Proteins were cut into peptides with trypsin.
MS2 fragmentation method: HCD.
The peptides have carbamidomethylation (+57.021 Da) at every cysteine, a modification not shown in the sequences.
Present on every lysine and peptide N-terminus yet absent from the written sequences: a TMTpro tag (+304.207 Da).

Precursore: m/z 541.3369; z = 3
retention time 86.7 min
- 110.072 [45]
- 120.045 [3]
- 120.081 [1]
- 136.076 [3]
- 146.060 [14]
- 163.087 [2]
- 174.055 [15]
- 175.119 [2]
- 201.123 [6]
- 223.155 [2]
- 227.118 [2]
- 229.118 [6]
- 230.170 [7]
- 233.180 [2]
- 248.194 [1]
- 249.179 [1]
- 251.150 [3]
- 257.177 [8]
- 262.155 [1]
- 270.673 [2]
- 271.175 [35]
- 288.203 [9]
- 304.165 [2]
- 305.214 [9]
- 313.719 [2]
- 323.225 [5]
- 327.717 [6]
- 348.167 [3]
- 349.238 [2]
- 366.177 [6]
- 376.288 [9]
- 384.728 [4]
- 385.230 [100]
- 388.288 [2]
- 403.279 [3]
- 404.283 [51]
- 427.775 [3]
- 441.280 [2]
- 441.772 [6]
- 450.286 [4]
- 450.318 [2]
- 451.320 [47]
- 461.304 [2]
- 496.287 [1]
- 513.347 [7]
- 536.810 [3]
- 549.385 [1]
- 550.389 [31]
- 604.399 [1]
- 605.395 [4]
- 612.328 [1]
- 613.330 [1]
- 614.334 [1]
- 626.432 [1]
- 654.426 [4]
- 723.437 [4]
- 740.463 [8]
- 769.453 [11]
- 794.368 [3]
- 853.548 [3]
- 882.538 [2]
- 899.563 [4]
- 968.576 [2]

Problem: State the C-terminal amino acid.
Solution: K, lysine.

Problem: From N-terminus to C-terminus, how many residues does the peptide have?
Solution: 8 residues in total.

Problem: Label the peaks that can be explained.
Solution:
451.320 y1+ +K
550.389 y2+ +V
740.463 y3+ +W[Trp->Kynurenin]
853.548 y4+ +L
968.576 y5+ +D
404.283 b1+ +V
271.175 b2++ +H
654.426 b3+ +L
327.717 b3++
769.453 b4+ +D
385.230 b4++
882.538 b5+ +L
441.772 b5++
536.810 b6++ +W[Trp->Kynurenin]
723.437 y3-NH3+
376.288 a1+
513.347 a2+
626.432 a3+
201.123 int(LD-CO)
223.155 int(HL-CO)
229.118 int(LD)
251.150 int(HL)
304.165 int(LW[Trp->Kynurenin])
366.177 int(HLD)
110.072 imm. H
305.214 intact tag

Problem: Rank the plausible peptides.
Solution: VHLDLW[Trp->Kynurenin]VK 90%

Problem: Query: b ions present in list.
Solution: b1, b2, b3, b4, b5 and b6.